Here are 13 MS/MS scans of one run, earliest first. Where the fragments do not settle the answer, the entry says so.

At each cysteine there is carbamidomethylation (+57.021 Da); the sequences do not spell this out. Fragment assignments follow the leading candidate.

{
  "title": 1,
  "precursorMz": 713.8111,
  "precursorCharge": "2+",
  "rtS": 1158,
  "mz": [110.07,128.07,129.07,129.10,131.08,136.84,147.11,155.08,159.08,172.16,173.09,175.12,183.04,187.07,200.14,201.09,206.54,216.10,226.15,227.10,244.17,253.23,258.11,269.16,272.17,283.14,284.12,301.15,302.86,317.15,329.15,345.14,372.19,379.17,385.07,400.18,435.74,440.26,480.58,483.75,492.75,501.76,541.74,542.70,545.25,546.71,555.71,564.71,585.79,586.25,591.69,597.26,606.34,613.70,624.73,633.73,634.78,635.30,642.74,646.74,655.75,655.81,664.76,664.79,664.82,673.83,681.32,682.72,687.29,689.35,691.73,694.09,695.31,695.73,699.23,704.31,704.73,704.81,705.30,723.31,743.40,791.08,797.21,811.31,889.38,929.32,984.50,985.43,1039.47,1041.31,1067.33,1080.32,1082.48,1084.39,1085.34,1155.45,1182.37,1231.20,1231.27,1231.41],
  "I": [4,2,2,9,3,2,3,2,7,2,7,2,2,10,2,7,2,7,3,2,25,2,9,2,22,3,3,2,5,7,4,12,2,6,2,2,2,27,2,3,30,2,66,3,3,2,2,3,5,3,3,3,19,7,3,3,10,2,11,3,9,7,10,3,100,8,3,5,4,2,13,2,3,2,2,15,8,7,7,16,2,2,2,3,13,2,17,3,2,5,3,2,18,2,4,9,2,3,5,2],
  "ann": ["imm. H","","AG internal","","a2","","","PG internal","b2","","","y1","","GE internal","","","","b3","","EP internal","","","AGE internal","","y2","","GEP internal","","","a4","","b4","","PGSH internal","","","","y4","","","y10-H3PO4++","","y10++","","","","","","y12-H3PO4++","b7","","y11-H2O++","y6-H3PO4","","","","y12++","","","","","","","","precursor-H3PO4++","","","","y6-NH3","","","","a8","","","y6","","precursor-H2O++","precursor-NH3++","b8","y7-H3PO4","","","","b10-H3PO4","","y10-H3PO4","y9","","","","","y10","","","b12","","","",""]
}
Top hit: SAGEPGSHPS[Phospho]PAPR
ID confidence: almost certain

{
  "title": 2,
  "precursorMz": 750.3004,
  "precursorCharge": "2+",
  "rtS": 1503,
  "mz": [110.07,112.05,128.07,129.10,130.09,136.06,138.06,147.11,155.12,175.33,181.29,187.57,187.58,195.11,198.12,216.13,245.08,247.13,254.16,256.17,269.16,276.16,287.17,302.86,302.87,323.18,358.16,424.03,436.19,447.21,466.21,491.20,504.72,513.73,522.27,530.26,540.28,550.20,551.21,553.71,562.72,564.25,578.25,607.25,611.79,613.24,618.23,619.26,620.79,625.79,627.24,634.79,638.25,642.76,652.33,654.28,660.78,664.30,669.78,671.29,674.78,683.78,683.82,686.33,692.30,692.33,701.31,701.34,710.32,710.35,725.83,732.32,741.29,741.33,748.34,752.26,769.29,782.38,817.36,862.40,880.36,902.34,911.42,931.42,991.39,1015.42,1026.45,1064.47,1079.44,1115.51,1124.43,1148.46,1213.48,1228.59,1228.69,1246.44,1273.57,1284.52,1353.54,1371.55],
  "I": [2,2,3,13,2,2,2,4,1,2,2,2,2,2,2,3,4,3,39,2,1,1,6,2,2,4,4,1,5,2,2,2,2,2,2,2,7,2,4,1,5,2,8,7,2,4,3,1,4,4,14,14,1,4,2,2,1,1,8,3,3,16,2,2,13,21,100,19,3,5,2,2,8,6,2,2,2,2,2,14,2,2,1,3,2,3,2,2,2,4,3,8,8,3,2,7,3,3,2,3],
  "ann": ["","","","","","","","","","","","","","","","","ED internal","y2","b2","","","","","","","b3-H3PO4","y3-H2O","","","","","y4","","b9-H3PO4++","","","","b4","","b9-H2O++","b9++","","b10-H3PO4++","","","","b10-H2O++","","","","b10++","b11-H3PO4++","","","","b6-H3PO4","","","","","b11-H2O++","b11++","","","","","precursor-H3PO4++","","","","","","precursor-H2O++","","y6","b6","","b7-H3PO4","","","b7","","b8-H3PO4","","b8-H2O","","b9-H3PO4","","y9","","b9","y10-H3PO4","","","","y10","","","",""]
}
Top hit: RPS[Phospho]ESDKEDELD
ID confidence: highly likely

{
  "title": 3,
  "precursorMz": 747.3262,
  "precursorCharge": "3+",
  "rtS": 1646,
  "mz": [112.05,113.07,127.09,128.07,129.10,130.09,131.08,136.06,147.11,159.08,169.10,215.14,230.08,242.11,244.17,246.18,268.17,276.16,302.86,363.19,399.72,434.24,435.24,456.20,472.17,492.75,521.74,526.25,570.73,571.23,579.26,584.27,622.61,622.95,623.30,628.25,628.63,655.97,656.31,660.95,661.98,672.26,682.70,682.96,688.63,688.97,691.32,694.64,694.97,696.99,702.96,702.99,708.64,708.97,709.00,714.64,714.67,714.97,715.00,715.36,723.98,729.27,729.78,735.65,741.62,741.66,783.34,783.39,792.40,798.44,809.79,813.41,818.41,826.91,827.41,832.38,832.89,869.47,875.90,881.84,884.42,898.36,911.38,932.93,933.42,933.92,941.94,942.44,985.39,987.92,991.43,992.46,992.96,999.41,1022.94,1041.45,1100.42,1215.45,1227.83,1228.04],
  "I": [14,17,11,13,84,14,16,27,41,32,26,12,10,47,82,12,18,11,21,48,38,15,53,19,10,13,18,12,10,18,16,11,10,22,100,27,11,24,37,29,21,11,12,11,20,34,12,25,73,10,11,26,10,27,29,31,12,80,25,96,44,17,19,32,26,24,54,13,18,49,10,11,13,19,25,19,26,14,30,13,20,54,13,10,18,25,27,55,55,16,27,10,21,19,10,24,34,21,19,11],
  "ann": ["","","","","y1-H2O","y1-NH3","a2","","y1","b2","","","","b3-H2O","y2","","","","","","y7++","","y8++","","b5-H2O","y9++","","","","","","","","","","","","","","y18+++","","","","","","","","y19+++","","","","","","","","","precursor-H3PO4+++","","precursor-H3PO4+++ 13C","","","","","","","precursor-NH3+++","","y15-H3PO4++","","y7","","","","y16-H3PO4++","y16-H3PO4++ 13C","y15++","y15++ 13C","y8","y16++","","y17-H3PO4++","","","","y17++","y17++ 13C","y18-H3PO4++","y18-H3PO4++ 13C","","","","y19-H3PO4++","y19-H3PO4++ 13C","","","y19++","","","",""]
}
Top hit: ASTDN[Deamidated]SPSS[Phospho]KAEDAPAKEEPK
ID confidence: highly likely

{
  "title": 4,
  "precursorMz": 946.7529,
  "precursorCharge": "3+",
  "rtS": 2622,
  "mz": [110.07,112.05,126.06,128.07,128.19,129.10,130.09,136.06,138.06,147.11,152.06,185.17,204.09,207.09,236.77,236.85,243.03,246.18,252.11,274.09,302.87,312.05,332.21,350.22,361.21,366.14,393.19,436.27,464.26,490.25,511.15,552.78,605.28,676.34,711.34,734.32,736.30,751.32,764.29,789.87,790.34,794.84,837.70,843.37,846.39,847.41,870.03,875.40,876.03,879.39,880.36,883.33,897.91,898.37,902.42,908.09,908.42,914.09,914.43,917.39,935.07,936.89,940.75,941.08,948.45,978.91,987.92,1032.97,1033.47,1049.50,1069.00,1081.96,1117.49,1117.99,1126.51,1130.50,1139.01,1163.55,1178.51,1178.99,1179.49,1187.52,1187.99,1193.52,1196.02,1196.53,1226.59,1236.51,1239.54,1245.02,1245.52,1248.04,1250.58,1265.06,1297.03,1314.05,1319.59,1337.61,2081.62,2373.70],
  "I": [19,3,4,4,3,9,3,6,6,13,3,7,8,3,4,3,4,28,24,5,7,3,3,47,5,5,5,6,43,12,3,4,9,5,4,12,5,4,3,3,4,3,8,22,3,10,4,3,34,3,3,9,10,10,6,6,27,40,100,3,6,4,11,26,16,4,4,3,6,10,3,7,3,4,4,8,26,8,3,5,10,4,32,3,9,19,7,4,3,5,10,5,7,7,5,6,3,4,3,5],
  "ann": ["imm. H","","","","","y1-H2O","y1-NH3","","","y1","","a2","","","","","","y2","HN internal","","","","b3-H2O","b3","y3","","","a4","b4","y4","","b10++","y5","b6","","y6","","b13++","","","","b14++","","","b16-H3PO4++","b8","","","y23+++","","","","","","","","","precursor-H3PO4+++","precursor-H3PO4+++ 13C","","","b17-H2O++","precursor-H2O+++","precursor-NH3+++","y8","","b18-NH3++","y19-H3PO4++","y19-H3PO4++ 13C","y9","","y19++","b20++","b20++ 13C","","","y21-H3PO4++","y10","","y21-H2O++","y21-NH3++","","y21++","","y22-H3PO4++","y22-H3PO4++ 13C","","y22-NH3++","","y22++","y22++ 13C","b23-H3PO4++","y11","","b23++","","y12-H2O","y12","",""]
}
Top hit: VIHNPDGNKES[Phospho]TESSNTTIEDEDVK
ID confidence: about even
Also possible: VIHNPDGNKEST[Phospho]ESSNTTIEDEDVK (less likely); VIHNPDGNKESTES[Phospho]SNTTIEDEDVK (less likely)

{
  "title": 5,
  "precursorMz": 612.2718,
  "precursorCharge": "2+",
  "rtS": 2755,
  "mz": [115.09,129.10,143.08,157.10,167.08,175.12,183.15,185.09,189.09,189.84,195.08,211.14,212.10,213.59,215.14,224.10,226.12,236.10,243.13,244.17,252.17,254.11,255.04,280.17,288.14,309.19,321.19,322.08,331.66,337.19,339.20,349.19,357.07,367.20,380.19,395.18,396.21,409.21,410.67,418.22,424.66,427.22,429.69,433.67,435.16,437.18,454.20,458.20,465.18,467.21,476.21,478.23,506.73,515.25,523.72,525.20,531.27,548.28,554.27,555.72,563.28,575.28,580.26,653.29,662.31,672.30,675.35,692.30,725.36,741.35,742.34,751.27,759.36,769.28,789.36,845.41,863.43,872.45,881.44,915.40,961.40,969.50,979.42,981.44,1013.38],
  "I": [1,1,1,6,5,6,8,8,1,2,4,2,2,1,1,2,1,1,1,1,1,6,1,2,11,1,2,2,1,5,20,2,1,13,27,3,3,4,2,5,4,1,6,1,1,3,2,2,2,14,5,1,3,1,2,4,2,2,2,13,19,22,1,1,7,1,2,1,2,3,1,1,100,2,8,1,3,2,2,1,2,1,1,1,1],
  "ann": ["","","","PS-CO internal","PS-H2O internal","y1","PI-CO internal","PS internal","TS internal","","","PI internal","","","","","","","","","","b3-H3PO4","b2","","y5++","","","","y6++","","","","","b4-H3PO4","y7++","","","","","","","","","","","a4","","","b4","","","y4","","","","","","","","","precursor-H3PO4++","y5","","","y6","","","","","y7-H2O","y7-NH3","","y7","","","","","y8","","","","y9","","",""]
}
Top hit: SS[Phospho]PIPSPTSDR
ID confidence: highly likely
Also possible: S[Phospho]SPIPSPTSDR (less likely)

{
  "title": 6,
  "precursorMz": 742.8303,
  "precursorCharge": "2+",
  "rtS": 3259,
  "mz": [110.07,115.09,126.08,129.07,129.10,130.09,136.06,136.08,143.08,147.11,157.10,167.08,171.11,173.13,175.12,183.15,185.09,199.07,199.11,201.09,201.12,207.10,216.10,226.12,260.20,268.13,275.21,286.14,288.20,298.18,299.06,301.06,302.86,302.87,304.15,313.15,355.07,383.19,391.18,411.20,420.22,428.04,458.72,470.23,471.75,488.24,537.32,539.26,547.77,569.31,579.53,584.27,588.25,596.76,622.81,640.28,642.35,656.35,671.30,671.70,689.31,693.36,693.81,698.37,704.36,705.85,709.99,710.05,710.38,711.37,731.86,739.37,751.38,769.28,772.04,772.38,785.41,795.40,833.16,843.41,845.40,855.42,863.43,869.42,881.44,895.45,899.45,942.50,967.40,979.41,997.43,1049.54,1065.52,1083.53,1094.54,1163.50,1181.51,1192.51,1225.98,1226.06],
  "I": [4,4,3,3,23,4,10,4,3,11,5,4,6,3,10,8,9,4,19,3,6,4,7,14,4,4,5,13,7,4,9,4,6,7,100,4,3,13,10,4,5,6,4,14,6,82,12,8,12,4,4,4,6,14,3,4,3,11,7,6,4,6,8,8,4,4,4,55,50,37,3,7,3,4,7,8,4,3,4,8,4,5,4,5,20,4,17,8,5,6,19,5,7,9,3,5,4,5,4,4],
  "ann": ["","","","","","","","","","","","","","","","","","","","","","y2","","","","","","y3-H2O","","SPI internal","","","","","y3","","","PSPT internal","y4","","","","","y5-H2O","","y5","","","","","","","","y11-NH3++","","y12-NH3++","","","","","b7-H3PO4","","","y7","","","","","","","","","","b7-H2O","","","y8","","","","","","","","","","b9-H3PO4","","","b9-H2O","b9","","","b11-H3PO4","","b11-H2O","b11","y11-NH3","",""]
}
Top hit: TSSKES[Phospho]SPIPSPTS
ID confidence: less likely
Also possible: TS[Phospho]SKESSPIPSPTS (less likely); TSSKESS[Phospho]PIPSPTS (less likely); T[Phospho]SSKESSPIPSPTS (less likely)

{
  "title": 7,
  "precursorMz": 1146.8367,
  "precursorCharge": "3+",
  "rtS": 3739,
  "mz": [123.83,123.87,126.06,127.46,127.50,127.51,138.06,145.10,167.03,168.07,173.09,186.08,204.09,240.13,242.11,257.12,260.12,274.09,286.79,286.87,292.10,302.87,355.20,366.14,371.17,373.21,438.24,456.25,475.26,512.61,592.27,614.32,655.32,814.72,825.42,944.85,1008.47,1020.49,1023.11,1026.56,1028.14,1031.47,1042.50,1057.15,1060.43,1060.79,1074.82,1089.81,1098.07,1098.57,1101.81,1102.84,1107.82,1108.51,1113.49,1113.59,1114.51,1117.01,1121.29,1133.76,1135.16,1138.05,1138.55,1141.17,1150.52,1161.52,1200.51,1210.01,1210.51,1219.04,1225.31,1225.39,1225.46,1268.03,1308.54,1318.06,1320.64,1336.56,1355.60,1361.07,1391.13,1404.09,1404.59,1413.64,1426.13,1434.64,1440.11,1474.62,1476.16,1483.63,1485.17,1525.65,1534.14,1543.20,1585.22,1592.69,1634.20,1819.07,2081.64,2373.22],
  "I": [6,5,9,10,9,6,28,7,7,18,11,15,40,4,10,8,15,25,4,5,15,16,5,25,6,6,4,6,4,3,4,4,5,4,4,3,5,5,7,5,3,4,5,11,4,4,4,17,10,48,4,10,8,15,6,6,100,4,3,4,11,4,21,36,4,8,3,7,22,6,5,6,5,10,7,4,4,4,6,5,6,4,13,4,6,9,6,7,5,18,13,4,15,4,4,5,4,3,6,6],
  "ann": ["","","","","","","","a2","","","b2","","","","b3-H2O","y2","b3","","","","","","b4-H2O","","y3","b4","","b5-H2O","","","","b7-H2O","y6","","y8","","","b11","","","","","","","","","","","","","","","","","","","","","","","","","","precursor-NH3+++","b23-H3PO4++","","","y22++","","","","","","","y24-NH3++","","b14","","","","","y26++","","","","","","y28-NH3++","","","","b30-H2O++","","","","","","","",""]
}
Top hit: TASLTSASSVDGSRPQACTHSES[Phospho]SEGLGQVNHT
ID confidence: about even
Also possible: TASLTSASSVDGSRPQACTHS[Phospho]ESSEGLGQVNHT (less likely); TASLTSASSVDGSRPQACT[Phospho]HSESSEGLGQVNHT (less likely); TASLTSASSVDGSRPQACTHSESS[Phospho]EGLGQVNHT (less likely)

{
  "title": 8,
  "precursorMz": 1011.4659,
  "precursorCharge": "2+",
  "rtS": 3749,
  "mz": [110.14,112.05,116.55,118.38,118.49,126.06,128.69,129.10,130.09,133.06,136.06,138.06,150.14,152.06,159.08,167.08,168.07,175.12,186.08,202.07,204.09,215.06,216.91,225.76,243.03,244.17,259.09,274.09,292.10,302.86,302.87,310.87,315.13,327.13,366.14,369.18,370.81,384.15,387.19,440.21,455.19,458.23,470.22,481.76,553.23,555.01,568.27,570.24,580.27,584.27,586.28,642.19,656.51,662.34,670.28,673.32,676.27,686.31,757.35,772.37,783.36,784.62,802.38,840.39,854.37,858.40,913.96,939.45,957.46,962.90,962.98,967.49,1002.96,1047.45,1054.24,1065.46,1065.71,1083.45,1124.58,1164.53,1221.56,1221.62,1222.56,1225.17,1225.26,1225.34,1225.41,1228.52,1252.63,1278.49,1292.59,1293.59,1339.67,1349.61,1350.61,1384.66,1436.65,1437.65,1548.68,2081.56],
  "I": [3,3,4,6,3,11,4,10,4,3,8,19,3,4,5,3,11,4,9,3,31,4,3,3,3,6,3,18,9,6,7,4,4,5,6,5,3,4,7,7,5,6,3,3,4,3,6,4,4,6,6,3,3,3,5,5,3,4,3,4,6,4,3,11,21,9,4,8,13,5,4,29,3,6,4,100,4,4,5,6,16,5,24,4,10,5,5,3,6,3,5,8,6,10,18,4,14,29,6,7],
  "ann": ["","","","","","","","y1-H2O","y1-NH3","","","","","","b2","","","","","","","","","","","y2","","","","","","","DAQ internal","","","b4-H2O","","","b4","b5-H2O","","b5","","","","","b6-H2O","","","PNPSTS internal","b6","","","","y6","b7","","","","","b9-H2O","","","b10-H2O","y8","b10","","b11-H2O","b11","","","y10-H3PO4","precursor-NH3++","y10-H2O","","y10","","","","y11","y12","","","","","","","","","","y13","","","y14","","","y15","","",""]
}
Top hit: ASIDAQSGAGVPNPSTSAS[Phospho]PK
ID confidence: more likely than not
Also possible: ASIDAQSGAGVPNPSTS[Phospho]ASPK (less likely); ASIDAQSGAGVPNPST[Phospho]SASPK (less likely)

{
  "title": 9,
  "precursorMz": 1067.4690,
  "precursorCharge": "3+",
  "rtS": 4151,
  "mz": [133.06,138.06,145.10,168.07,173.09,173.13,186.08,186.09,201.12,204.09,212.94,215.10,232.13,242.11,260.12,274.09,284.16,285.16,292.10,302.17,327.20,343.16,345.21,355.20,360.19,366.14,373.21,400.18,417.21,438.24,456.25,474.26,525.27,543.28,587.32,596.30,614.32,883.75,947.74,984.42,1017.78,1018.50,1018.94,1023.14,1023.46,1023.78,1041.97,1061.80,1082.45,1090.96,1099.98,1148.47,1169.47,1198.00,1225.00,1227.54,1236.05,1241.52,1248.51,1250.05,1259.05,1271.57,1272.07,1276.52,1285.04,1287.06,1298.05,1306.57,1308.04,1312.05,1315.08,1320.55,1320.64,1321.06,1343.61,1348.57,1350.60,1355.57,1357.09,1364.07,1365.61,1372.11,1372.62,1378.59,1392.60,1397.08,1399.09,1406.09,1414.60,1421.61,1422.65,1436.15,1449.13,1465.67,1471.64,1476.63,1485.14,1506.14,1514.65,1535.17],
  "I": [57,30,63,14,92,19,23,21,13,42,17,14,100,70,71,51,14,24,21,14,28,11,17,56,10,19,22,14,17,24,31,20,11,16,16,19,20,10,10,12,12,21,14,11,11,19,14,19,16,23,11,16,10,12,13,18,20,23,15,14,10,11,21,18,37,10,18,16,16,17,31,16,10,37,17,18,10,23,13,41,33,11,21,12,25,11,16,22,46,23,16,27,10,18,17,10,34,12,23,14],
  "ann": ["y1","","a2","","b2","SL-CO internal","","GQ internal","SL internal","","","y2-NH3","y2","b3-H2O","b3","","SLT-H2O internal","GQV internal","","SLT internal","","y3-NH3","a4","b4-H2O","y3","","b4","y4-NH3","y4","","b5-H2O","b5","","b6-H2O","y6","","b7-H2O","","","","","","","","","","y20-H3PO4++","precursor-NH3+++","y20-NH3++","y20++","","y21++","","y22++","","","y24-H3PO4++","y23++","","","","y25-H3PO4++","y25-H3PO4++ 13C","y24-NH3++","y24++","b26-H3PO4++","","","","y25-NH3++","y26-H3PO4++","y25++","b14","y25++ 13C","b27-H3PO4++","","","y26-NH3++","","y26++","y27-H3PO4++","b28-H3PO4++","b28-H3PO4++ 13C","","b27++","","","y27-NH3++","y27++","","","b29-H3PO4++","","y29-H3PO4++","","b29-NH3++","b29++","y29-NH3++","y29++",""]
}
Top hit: TASLTSASSVDGSRPQACTHSES[Phospho]SEGLGQVN
ID confidence: less likely
Also possible: TASLTSASSVDGSRPQACTHS[Phospho]ESSEGLGQVN (less likely); TASLTSASSVDGSRPQACTHSESS[Phospho]EGLGQVN (less likely); TASLTSASSVDGSRPQACT[Phospho]HSESSEGLGQVN (less likely)

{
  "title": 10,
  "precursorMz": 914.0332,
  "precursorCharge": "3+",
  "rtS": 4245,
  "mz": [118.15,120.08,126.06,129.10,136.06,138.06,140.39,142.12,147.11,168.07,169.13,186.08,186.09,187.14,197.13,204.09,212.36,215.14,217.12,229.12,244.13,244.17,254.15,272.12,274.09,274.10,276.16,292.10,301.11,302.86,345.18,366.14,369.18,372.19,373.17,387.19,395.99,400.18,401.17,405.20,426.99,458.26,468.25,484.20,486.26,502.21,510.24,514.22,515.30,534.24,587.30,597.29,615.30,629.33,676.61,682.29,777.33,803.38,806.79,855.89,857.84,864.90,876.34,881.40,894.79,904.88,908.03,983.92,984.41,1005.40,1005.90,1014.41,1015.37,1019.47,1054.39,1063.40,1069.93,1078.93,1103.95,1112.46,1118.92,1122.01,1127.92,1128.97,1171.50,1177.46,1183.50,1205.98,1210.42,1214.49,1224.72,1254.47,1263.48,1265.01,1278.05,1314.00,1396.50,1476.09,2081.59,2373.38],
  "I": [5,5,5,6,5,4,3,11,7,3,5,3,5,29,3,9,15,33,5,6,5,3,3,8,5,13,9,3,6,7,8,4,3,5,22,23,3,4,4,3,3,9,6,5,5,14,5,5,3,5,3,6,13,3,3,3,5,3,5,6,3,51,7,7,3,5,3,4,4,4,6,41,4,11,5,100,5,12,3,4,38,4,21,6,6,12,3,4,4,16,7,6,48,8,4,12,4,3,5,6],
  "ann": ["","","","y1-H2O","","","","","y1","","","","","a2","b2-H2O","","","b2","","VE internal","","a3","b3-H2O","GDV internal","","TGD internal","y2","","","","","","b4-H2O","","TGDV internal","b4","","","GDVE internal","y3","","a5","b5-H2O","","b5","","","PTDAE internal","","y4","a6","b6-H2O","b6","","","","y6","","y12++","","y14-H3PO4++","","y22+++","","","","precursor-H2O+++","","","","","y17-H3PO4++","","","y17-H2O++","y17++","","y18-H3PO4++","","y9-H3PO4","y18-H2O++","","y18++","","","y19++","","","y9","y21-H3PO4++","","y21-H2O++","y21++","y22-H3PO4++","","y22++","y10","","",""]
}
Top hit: ITGDVEPTDAESEWHS[Phospho]ENEEEEK
ID confidence: almost certain

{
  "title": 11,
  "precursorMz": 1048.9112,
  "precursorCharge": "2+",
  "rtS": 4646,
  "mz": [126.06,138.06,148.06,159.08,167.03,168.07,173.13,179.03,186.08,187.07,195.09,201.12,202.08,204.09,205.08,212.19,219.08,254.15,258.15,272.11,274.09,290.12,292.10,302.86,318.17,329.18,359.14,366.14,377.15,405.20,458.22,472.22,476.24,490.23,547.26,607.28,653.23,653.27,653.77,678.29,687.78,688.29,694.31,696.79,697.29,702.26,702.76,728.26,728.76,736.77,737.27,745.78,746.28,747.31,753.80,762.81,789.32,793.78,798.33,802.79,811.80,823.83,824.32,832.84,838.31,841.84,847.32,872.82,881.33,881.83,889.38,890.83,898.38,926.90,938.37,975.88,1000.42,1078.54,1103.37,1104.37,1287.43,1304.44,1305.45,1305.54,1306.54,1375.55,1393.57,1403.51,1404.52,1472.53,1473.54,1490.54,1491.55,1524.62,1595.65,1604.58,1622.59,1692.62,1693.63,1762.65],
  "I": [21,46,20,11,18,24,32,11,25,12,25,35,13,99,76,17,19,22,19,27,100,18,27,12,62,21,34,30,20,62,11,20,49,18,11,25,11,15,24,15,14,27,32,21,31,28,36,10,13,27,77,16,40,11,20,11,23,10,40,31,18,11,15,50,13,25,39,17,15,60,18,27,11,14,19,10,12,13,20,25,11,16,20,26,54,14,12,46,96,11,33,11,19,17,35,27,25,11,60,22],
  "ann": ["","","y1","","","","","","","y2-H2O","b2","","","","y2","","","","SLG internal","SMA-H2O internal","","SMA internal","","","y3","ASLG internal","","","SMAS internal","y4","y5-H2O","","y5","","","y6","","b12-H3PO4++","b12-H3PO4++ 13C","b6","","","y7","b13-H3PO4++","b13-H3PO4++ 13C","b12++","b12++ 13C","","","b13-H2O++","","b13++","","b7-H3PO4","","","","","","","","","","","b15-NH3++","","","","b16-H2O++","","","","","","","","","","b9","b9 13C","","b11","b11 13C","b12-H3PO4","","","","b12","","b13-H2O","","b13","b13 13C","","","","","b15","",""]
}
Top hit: GHPQEES[Phospho]EESNVSMASLGE
ID confidence: almost certain

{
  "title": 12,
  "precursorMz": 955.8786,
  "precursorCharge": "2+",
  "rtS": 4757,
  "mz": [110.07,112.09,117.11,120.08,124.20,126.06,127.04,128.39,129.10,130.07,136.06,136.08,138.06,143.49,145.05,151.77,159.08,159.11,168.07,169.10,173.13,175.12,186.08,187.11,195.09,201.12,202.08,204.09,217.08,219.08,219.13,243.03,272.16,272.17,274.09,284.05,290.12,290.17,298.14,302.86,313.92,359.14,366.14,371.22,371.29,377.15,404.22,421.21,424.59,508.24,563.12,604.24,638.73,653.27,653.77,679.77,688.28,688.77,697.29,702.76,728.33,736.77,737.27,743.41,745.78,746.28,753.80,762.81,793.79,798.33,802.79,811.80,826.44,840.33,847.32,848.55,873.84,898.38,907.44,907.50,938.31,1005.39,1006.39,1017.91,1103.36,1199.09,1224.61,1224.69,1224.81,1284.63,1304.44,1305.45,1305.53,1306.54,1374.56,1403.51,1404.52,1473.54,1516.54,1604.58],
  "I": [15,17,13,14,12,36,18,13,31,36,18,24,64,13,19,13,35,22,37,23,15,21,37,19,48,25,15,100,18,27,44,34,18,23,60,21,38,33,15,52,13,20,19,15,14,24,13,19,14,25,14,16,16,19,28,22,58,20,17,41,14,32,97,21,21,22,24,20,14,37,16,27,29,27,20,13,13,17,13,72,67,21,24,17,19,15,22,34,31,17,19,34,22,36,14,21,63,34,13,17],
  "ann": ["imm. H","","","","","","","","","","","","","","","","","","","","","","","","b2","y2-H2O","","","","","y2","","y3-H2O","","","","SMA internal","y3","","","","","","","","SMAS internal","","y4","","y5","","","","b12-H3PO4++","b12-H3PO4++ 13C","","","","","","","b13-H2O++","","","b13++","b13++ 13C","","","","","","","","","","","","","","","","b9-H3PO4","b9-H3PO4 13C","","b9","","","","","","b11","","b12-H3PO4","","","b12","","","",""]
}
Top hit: GHPQEES[Phospho]EESNVSMASL
ID confidence: highly likely

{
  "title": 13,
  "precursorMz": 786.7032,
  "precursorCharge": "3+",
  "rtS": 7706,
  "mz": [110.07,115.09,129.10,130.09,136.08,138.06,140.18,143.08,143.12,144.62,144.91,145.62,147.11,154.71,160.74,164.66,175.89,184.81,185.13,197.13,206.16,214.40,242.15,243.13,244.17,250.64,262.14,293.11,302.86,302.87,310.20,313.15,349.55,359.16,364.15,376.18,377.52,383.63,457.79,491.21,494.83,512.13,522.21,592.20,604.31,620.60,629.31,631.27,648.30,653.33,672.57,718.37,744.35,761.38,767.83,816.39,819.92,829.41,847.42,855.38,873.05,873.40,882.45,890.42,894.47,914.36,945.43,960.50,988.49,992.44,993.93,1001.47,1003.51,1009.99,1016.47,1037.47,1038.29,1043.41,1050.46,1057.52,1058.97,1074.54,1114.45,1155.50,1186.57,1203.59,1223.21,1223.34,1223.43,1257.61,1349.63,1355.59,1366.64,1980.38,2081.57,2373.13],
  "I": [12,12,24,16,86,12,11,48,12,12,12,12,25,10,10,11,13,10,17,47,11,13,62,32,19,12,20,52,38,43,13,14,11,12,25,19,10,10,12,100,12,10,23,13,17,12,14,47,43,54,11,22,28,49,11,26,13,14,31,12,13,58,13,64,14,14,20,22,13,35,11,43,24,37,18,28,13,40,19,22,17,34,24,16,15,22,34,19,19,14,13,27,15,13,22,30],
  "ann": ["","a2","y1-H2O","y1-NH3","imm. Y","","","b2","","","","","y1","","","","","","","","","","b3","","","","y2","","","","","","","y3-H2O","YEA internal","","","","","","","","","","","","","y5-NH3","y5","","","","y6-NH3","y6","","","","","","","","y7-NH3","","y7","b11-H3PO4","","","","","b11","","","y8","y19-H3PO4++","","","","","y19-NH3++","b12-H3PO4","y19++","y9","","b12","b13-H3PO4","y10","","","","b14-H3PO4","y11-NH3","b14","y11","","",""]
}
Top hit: AAVPS[Phospho]GASTGIYEALELRDN[Deamidated]DK
ID confidence: highly likely

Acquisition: Material from Homo sapiens was analysed. Postmortem brain regions affected in the limbic stage of Alzheimer's disease (Braak III-IV) were compared with control brains by global proteomics, acetylation stoichiometry and phosphoproteomics. The regions are total hippocampus, CA1, entorhinal cortex and perirhinal cortex. Only 7 runs are deposited here, all from Alzheimer's disease tissue, mostly phosphoproteome runs. Sample details: material: brain tissue, entorhinal cortex; clinical group: Alzheimer's disease (Braak stage III-IV); extract: Fe(III)-IMAC phosphopeptide enrichment. The proteins were cleaved with trypsin. Measured on Q Exactive HF (HCD).